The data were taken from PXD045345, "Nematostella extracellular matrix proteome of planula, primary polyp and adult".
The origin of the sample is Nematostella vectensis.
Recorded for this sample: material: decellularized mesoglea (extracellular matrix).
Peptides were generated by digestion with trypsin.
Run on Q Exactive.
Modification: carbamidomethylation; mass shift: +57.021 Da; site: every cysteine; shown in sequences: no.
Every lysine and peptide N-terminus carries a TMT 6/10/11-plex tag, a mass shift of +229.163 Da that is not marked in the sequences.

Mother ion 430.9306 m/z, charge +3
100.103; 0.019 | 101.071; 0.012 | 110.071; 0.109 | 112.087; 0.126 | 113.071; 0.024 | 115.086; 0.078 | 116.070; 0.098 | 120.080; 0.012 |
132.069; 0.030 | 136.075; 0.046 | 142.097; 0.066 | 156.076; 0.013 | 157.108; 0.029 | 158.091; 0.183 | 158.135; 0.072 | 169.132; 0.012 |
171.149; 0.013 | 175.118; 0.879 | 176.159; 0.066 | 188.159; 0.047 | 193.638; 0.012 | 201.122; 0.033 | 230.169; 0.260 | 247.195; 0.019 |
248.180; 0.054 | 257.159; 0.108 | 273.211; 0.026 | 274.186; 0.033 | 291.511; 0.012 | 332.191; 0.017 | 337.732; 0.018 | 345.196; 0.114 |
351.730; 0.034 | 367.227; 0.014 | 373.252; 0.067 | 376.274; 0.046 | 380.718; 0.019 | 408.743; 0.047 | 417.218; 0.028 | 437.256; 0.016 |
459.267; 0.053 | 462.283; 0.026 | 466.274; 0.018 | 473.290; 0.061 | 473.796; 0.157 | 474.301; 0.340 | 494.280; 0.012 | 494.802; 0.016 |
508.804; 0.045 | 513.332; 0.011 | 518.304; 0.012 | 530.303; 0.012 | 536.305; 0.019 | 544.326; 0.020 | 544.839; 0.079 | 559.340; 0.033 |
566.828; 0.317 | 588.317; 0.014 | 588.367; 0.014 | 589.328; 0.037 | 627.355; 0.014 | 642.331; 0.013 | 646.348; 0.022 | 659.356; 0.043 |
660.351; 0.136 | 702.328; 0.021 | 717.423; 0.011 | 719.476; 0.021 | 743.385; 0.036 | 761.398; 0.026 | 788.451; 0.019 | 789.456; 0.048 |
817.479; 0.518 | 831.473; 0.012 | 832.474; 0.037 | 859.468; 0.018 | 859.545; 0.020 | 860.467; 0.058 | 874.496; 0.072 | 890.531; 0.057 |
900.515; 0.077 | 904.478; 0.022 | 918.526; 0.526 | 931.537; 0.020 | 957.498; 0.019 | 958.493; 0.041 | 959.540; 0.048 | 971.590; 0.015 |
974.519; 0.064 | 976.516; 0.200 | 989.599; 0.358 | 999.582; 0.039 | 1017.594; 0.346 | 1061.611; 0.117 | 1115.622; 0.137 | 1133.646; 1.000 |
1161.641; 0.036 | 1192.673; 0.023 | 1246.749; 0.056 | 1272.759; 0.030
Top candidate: DKDTVVR
Estimated probability: 99%
Modified residues: only the fixed ones; Formula: C50[13C]8H101N13[15N]2O17; Calculated monoisotopic mass: 1289.7709 Da; Precursor mass error: -0.7 ppm; Cleavages seen: 6 of 6; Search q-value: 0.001; From protein: Tubulin-specific chaperone D (NEMVEDRAFT_v1g123924, A7SMP4); Position in protein: 308-314; Organism: Nematostella vectensis
Fragment assignments:
175.118 → y1
274.186 → y2
373.252 → y3
474.301 → y4
589.328 → y5
473.796 → y6^2+
345.196 → b1
351.730 → b2^2+
817.479 → b3
918.526 → b4
1017.594 → b5
157.108 → y1-18
158.091 → y1-17
257.159 → y2-17
900.515 → b4-18
999.582 → b5-18
890.531 → a4
989.599 → a5
201.122 → int TV
473.290 → int KD
112.087 → immonium R-17
230.169 → cleaved tag